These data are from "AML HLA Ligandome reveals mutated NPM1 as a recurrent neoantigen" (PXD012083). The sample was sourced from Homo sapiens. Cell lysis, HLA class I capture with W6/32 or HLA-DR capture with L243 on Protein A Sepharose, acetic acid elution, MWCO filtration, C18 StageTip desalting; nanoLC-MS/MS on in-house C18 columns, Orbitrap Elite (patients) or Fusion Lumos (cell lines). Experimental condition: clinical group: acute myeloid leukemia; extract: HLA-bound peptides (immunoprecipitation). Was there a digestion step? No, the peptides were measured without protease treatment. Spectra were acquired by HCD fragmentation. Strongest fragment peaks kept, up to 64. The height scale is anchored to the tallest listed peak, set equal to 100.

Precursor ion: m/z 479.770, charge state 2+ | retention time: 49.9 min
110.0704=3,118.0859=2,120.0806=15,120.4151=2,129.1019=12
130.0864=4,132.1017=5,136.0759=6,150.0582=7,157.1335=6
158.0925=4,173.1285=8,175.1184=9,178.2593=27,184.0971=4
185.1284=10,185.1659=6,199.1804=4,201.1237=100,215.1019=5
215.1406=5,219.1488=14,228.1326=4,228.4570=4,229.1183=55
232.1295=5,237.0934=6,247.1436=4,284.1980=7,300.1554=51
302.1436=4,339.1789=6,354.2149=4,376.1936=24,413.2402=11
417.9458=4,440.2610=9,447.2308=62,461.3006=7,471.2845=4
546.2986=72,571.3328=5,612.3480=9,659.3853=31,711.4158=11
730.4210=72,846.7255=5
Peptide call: DIALVAGGSR
Certainty: confident
Modifications: none | Calculated mass: 957.5243 Da | Matched intensity: 71% | Bonds covered: 6 of 9 | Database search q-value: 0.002 | Protein's organism: Homo sapiens | Residues whose order the peaks leave open: D1-I2, G7-S9
Ions assigned: y1 at 175.1184; y4 at 376.1936; y5 at 447.2308; y6 at 546.2986; y7 at 659.3853; y8 at 730.4210; b2 at 229.1183; b3 at 300.1554; b4 at 413.2402; y1-NH3 at 158.0925; y3-NH3 at 302.1436; a2 at 201.1237; int. IA-CO at 157.1335; int. IA at 185.1284; int. VAG at 228.1326; int. ALV at 284.1980